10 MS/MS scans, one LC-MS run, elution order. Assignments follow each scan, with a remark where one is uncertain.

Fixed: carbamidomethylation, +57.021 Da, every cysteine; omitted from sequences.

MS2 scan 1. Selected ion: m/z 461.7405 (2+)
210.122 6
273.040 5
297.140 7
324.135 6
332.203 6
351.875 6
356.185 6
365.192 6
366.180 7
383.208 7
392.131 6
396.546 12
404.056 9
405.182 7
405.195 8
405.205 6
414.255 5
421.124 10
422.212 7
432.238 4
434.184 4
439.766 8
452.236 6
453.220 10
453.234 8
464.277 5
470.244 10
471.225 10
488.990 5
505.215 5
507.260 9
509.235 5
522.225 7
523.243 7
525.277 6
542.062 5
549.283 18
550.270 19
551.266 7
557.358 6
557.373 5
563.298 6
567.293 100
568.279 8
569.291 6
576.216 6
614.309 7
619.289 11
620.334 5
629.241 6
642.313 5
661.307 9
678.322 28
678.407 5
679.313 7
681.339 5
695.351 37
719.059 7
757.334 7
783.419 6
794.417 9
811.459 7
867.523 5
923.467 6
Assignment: QVQPSHAR
Confidence: very high
Residues the ladder does not order: H6-R8
Peak annotations:
210.122 6 b2-H2O
273.040 5 n/a
297.140 7 n/a
324.135 6 n/a
332.203 6 n/a
351.875 6 n/a
356.185 6 b3
365.192 6 n/a
366.180 7 y3-NH3
383.208 7 y3
392.131 6 n/a
396.546 12 n/a
404.056 9 n/a
405.182 7 n/a
405.195 8 n/a
405.205 6 n/a
414.255 5 n/a
421.124 10 n/a
422.212 7 n/a
432.238 4 n/a
434.184 4 n/a
439.766 8 n/a
452.236 6 n/a
453.220 10 y4-NH3
453.234 8 n/a
464.277 5 n/a
470.244 10 y4
471.225 10 n/a
488.990 5 n/a
505.215 5 n/a
507.260 9 n/a
509.235 5 n/a
522.225 7 n/a
523.243 7 b5-NH3
525.277 6 n/a
542.062 5 n/a
549.283 18 y5-H2O
550.270 19 y5-NH3
551.266 7 n/a
557.358 6 n/a
557.373 5 n/a
563.298 6 n/a
567.293 100 y5
568.279 8 n/a
569.291 6 n/a
576.216 6 n/a
614.309 7 n/a
619.289 11 n/a
620.334 5 n/a
629.241 6 n/a
642.313 5 n/a
661.307 9 n/a
678.322 28 y6-NH3
678.407 5 n/a
679.313 7 n/a
681.339 5 n/a
695.351 37 y6
719.059 7 n/a
757.334 7 n/a
783.419 6 n/a
794.417 9 y7
811.459 7 n/a
867.523 5 n/a
923.467 6 n/a

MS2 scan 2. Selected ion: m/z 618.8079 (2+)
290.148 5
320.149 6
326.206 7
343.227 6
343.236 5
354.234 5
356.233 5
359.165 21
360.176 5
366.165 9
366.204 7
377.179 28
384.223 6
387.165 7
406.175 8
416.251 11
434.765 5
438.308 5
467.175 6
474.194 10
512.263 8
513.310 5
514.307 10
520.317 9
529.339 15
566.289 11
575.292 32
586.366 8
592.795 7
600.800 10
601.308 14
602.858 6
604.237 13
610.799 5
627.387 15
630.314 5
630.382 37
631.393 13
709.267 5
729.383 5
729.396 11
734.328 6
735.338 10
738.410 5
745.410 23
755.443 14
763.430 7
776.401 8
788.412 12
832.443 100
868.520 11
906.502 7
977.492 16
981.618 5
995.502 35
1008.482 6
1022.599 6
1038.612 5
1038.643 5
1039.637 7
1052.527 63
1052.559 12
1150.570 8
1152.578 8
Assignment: SPGYSDTLLQR
Confidence: very high
Residues the ladder does not order: L9-R11
Peak annotations:
290.148 5 n/a
320.149 6 n/a
326.206 7 n/a
343.227 6 n/a
343.236 5 n/a
354.234 5 n/a
356.233 5 n/a
359.165 21 n/a
360.176 5 n/a
366.165 9 n/a
366.204 7 n/a
377.179 28 n/a
384.223 6 n/a
387.165 7 b4-H2O
406.175 8 n/a
416.251 11 y3
434.765 5 n/a
438.308 5 n/a
467.175 6 n/a
474.194 10 b5-H2O
512.263 8 n/a
513.310 5 n/a
514.307 10 n/a
520.317 9 n/a
529.339 15 y4
566.289 11 y10-H2O^2
575.292 32 y10^2
586.366 8 n/a
592.795 7 n/a
600.800 10 n/a
601.308 14 n/a
602.858 6 n/a
604.237 13 n/a
610.799 5 n/a
627.387 15 n/a
630.314 5 n/a
630.382 37 y5
631.393 13 n/a
709.267 5 n/a
729.383 5 n/a
729.396 11 n/a
734.328 6 n/a
735.338 10 n/a
738.410 5 n/a
745.410 23 y6
755.443 14 n/a
763.430 7 n/a
776.401 8 n/a
788.412 12 n/a
832.443 100 y7
868.520 11 n/a
906.502 7 n/a
977.492 16 y8-H2O
981.618 5 n/a
995.502 35 y8
1008.482 6 n/a
1022.599 6 n/a
1038.612 5 n/a
1038.643 5 n/a
1039.637 7 n/a
1052.527 63 y9
1052.559 12 n/a
1150.570 8 n/a
1152.578 8 n/a

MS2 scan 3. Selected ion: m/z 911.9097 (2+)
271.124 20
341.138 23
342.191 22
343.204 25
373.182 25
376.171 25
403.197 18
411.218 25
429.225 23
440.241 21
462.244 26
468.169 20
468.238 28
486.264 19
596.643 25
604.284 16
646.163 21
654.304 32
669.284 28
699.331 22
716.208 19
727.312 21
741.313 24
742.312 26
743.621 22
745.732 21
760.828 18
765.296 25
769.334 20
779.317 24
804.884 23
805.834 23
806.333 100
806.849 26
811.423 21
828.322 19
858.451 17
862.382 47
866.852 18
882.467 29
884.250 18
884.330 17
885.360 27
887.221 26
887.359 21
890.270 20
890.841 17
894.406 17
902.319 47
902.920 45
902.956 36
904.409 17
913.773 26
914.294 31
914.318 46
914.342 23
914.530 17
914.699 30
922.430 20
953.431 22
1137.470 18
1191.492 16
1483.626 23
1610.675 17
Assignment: VIESGPDQLN[Deamidated]DNEYTK
Confidence: low
Runners-up: VIESGPDQ[Deamidated]LNDNEYTK, very low
Same sequence; the site is what is uncertain.
Peak annotations, taking the likeliest candidate:
271.124 20 n/a
341.138 23 n/a
342.191 22 n/a
343.204 25 n/a
373.182 25 n/a
376.171 25 n/a
403.197 18 n/a
411.218 25 y3
429.225 23 b4
440.241 21 n/a
462.244 26 n/a
468.169 20 n/a
468.238 28 b5-H2O
486.264 19 b5
596.643 25 n/a
604.284 16 n/a
646.163 21 n/a
654.304 32 y5
669.284 28 y11^2
699.331 22 n/a
716.208 19 n/a
727.312 21 n/a
741.313 24 y13^2
742.312 26 n/a
743.621 22 n/a
745.732 21 n/a
760.828 18 n/a
765.296 25 n/a
769.334 20 y6
779.317 24 n/a
804.884 23 n/a
805.834 23 y14^2
806.333 100 n/a
806.849 26 n/a
811.423 21 n/a
828.322 19 n/a
858.451 17 n/a
862.382 47 y15^2
866.852 18 n/a
882.467 29 n/a
884.250 18 n/a
884.330 17 n/a
885.360 27 n/a
887.221 26 n/a
887.359 21 n/a
890.270 20 n/a
890.841 17 n/a
894.406 17 n/a
902.319 47 n/a
902.920 45 precursor-H2O^2
902.956 36 n/a
904.409 17 n/a
913.773 26 n/a
914.294 31 n/a
914.318 46 n/a
914.342 23 n/a
914.530 17 n/a
914.699 30 n/a
922.430 20 b9-NH3
953.431 22 n/a
1137.470 18 n/a
1191.492 16 n/a
1483.626 23 n/a
1610.675 17 y14

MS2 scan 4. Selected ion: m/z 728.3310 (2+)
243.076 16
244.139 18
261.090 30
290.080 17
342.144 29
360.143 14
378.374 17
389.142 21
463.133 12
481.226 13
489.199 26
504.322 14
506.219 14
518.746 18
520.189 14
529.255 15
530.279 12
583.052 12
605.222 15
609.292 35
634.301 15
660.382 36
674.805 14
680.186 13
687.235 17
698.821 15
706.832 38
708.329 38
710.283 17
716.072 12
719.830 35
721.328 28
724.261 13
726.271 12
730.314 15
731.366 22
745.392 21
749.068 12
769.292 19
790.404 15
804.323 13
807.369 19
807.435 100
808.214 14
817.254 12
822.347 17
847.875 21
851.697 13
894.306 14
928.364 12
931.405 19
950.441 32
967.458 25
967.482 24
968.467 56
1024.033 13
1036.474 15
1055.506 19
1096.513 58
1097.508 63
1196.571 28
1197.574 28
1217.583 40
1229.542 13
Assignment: EMVECFNK[Carbamyl]ISR
Confidence: high
Residues the ladder does not order: E1-M2, N7-R11
Peak annotations:
243.076 16 b2-H2O
244.139 18 y2-H2O
261.090 30 b2
290.080 17 n/a
342.144 29 b3-H2O
360.143 14 n/a
378.374 17 n/a
389.142 21 n/a
463.133 12 n/a
481.226 13 n/a
489.199 26 b4
504.322 14 n/a
506.219 14 n/a
518.746 18 n/a
520.189 14 internal-MVEC
529.255 15 n/a
530.279 12 n/a
583.052 12 n/a
605.222 15 n/a
609.292 35 n/a
634.301 15 n/a
660.382 36 y5
674.805 14 n/a
680.186 13 n/a
687.235 17 n/a
698.821 15 n/a
706.832 38 n/a
708.329 38 n/a
710.283 17 n/a
716.072 12 n/a
719.830 35 precursor-NH3^2
721.328 28 n/a
724.261 13 n/a
726.271 12 n/a
730.314 15 n/a
731.366 22 n/a
745.392 21 n/a
749.068 12 n/a
769.292 19 n/a
790.404 15 n/a
804.323 13 n/a
807.369 19 n/a
807.435 100 y6
808.214 14 n/a
817.254 12 n/a
822.347 17 n/a
847.875 21 n/a
851.697 13 n/a
894.306 14 n/a
928.364 12 n/a
931.405 19 n/a
950.441 32 y7-NH3
967.458 25 n/a
967.482 24 y7
968.467 56 n/a
1024.033 13 n/a
1036.474 15 n/a
1055.506 19 n/a
1096.513 58 y8
1097.508 63 y8 iso1
1196.571 28 n/a
1197.574 28 n/a
1217.583 40 n/a
1229.542 13 n/a

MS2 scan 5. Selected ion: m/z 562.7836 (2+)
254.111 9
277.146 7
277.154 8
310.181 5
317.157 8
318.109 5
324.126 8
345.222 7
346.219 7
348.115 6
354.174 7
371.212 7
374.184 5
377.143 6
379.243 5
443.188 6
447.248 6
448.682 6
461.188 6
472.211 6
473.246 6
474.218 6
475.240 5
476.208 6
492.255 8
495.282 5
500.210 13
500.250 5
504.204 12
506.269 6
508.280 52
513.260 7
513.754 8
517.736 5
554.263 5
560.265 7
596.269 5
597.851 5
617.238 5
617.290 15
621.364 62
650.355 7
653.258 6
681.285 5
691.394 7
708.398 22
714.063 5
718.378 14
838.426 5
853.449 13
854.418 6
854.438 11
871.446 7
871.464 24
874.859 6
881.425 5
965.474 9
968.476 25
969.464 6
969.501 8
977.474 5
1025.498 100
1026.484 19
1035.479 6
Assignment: VGD[Dehydrated]YSLYIGR
Confidence: high
Residues the ladder does not order: I8-R10
Peak annotations:
254.111 9 b3
277.146 7 n/a
277.154 8 internal-LY
310.181 5 n/a
317.157 8 n/a
318.109 5 n/a
324.126 8 n/a
345.222 7 y3
346.219 7 n/a
348.115 6 internal-D[Dehydrated]YS
354.174 7 n/a
371.212 7 n/a
374.184 5 n/a
377.143 6 n/a
379.243 5 n/a
443.188 6 n/a
447.248 6 n/a
448.682 6 n/a
461.188 6 n/a
472.211 6 n/a
473.246 6 n/a
474.218 6 n/a
475.240 5 n/a
476.208 6 a5
492.255 8 n/a
495.282 5 n/a
500.210 13 n/a
500.250 5 n/a
504.204 12 b5
506.269 6 n/a
508.280 52 y4
513.260 7 y9^2
513.754 8 n/a
517.736 5 n/a
554.263 5 n/a
560.265 7 n/a
596.269 5 n/a
597.851 5 n/a
617.238 5 n/a
617.290 15 b6
621.364 62 y5
650.355 7 n/a
653.258 6 n/a
681.285 5 n/a
691.394 7 n/a
708.398 22 y6
714.063 5 n/a
718.378 14 n/a
838.426 5 n/a
853.449 13 y7-H2O
854.418 6 n/a
854.438 11 y7-NH3
871.446 7 n/a
871.464 24 y7
874.859 6 n/a
881.425 5 n/a
965.474 9 n/a
968.476 25 y8
969.464 6 n/a
969.501 8 n/a
977.474 5 n/a
1025.498 100 y9
1026.484 19 n/a
1035.479 6 n/a

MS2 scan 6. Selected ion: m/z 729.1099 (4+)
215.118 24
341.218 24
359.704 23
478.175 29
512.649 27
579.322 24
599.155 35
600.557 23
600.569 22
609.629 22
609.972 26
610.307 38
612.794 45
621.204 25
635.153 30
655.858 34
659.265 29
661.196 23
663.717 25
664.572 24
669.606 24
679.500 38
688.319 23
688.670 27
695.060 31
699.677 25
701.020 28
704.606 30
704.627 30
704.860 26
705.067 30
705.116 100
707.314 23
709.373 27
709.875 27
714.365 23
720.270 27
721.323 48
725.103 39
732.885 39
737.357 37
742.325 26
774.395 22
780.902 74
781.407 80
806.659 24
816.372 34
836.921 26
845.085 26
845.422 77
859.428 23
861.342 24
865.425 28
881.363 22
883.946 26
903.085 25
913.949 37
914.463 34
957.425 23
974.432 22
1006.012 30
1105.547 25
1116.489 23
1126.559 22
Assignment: GRPS[Phospho]PLQSAIHESYGRPEEQVLINR
Confidence: moderate
Peak annotations:
215.118 24 n/a
341.218 24 internal-QVL
359.704 23 b7-H3PO4^2
478.175 29 b4
512.649 27 n/a
579.322 24 n/a
599.155 35 n/a
600.557 23 n/a
600.569 22 n/a
609.629 22 y15^3
609.972 26 n/a
610.307 38 n/a
612.794 45 b11^2
621.204 25 n/a
635.153 30 n/a
655.858 34 y11^2
659.265 29 n/a
661.196 23 n/a
663.717 25 n/a
664.572 24 n/a
669.606 24 n/a
679.500 38 n/a
688.319 23 b6
688.670 27 n/a
695.060 31 n/a
699.677 25 n/a
701.020 28 n/a
704.606 30 n/a
704.627 30 precursor-H3PO4^4
704.860 26 n/a
705.067 30 n/a
705.116 100 n/a
707.314 23 n/a
709.373 27 n/a
709.875 27 n/a
714.365 23 n/a
720.270 27 n/a
721.323 48 n/a
725.103 39 n/a
732.885 39 n/a
737.357 37 n/a
742.325 26 n/a
774.395 22 n/a
780.902 74 y13^2
781.407 80 y13^2 iso1
806.659 24 n/a
816.372 34 b7
836.921 26 y14-NH3^2
845.085 26 n/a
845.422 77 y14^2
859.428 23 n/a
861.342 24 n/a
865.425 28 n/a
881.363 22 n/a
883.946 26 n/a
903.085 25 n/a
913.949 37 y15^2
914.463 34 n/a
957.425 23 b9-NH3
974.432 22 b9
1006.012 30 y17^2
1105.547 25 n/a
1116.489 23 n/a
1126.559 22 n/a

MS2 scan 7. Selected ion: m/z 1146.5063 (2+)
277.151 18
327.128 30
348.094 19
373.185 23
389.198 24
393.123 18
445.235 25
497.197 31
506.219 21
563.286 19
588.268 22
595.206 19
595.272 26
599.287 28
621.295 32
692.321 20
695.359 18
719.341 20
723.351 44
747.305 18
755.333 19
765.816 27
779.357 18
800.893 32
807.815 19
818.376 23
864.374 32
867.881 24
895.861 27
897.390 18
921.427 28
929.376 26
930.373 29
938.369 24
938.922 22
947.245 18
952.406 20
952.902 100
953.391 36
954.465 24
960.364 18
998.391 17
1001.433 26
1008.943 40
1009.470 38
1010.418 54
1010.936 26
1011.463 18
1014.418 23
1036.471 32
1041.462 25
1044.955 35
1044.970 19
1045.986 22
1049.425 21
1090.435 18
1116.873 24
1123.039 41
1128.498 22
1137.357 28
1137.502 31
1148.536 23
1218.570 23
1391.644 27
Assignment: IVCSYVGENTLCESQYLAGE
Confidence: low
Peak annotations:
277.151 18 n/a
327.128 30 n/a
348.094 19 n/a
373.185 23 b3
389.198 24 y4
393.123 18 n/a
445.235 25 n/a
497.197 31 n/a
506.219 21 n/a
563.286 19 n/a
588.268 22 n/a
595.206 19 n/a
595.272 26 n/a
599.287 28 n/a
621.295 32 n/a
692.321 20 n/a
695.359 18 n/a
719.341 20 n/a
723.351 44 n/a
747.305 18 n/a
755.333 19 n/a
765.816 27 n/a
779.357 18 n/a
800.893 32 n/a
807.815 19 n/a
818.376 23 n/a
864.374 32 n/a
867.881 24 n/a
895.861 27 n/a
897.390 18 n/a
921.427 28 n/a
929.376 26 n/a
930.373 29 n/a
938.369 24 n/a
938.922 22 n/a
947.245 18 n/a
952.406 20 n/a
952.902 100 n/a
953.391 36 n/a
954.465 24 n/a
960.364 18 n/a
998.391 17 n/a
1001.433 26 n/a
1008.943 40 n/a
1009.470 38 n/a
1010.418 54 n/a
1010.936 26 n/a
1011.463 18 n/a
1014.418 23 n/a
1036.471 32 n/a
1041.462 25 n/a
1044.955 35 n/a
1044.970 19 n/a
1045.986 22 n/a
1049.425 21 n/a
1090.435 18 n/a
1116.873 24 n/a
1123.039 41 n/a
1128.498 22 n/a
1137.357 28 n/a
1137.502 31 precursor-H2O^2
1148.536 23 n/a
1218.570 23 b11-H2O
1391.644 27 n/a

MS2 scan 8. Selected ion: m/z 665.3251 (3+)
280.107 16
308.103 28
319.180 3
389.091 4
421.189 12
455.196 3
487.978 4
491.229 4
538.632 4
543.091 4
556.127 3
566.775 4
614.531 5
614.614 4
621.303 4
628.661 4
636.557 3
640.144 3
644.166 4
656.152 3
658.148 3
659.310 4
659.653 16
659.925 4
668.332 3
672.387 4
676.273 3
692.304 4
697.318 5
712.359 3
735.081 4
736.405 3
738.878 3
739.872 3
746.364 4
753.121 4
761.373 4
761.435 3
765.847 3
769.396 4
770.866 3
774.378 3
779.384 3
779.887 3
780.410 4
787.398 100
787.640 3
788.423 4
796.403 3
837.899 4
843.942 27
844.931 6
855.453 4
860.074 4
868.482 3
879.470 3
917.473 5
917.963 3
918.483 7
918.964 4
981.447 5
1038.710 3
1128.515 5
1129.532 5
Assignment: CFIPSRPEEVGEFWLK
Confidence: high
Residues the ladder does not order: S5-R6, P7-K16
Peak annotations:
280.107 16 a2
308.103 28 b2
319.180 3 n/a
389.091 4 n/a
421.189 12 b3
455.196 3 n/a
487.978 4 n/a
491.229 4 n/a
538.632 4 n/a
543.091 4 n/a
556.127 3 n/a
566.775 4 n/a
614.531 5 n/a
614.614 4 n/a
621.303 4 n/a
628.661 4 n/a
636.557 3 n/a
640.144 3 n/a
644.166 4 n/a
656.152 3 n/a
658.148 3 n/a
659.310 4 n/a
659.653 16 precursor-NH3^3
659.925 4 n/a
668.332 3 n/a
672.387 4 n/a
676.273 3 n/a
692.304 4 n/a
697.318 5 n/a
712.359 3 n/a
735.081 4 n/a
736.405 3 n/a
738.878 3 y12^2
739.872 3 n/a
746.364 4 n/a
753.121 4 n/a
761.373 4 b6
761.435 3 n/a
765.847 3 b13-H2O^2
769.396 4 n/a
770.866 3 n/a
774.378 3 n/a
779.384 3 n/a
779.887 3 n/a
780.410 4 n/a
787.398 100 y13^2
787.640 3 n/a
788.423 4 n/a
796.403 3 n/a
837.899 4 n/a
843.942 27 y14^2
844.931 6 n/a
855.453 4 n/a
860.074 4 n/a
868.482 3 n/a
879.470 3 n/a
917.473 5 y15^2
917.963 3 n/a
918.483 7 n/a
918.964 4 n/a
981.447 5 n/a
1038.710 3 n/a
1128.515 5 n/a
1129.532 5 n/a

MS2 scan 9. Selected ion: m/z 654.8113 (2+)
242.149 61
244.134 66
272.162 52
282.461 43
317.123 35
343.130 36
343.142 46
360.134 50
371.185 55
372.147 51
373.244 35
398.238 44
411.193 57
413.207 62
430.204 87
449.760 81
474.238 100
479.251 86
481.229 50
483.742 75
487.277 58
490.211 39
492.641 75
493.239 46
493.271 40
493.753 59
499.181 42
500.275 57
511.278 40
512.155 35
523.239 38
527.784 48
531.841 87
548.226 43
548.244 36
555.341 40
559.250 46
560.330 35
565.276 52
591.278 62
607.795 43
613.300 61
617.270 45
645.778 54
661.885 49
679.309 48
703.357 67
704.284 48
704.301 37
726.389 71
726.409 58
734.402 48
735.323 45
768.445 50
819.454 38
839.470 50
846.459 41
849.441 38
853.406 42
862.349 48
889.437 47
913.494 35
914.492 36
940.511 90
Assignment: GMTALLSSLGAQC
Confidence: low
Peak annotations:
242.149 61 n/a
244.134 66 n/a
272.162 52 n/a
282.461 43 n/a
317.123 35 n/a
343.130 36 n/a
343.142 46 b4-H2O
360.134 50 y3-H2O
371.185 55 n/a
372.147 51 n/a
373.244 35 n/a
398.238 44 n/a
411.193 57 n/a
413.207 62 n/a
430.204 87 n/a
449.760 81 n/a
474.238 100 b5
479.251 86 n/a
481.229 50 n/a
483.742 75 n/a
487.277 58 n/a
490.211 39 n/a
492.641 75 n/a
493.239 46 n/a
493.271 40 n/a
493.753 59 n/a
499.181 42 n/a
500.275 57 n/a
511.278 40 n/a
512.155 35 n/a
523.239 38 n/a
527.784 48 n/a
531.841 87 n/a
548.226 43 n/a
548.244 36 y5
555.341 40 n/a
559.250 46 n/a
560.330 35 n/a
565.276 52 n/a
591.278 62 n/a
607.795 43 n/a
613.300 61 n/a
617.270 45 y6-H2O
645.778 54 n/a
661.885 49 n/a
679.309 48 n/a
703.357 67 n/a
704.284 48 n/a
704.301 37 y7-H2O
726.389 71 n/a
726.409 58 n/a
734.402 48 n/a
735.323 45 n/a
768.445 50 n/a
819.454 38 n/a
839.470 50 n/a
846.459 41 n/a
849.441 38 n/a
853.406 42 n/a
862.349 48 n/a
889.437 47 n/a
913.494 35 b10-H2O
914.492 36 b10-H2O iso1
940.511 90 n/a

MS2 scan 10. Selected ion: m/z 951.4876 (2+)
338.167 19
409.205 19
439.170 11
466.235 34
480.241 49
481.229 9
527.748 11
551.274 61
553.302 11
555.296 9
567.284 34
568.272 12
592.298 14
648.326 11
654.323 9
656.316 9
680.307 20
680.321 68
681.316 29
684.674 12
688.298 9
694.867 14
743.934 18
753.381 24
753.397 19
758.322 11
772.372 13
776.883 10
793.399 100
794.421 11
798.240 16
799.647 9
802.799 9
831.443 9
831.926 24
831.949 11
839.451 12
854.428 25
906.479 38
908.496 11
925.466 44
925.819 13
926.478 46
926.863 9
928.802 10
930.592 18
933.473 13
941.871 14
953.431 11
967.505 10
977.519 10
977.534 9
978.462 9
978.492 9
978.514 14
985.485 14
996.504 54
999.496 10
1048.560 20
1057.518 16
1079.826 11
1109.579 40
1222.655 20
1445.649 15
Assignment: no peptide assigned

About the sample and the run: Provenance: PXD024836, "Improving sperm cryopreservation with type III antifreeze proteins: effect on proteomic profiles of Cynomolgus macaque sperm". The sample: organism: Macaca fascicularis; material: sperm. Proteins were cut into peptides with trypsin. Recorded on timsTOF Pro.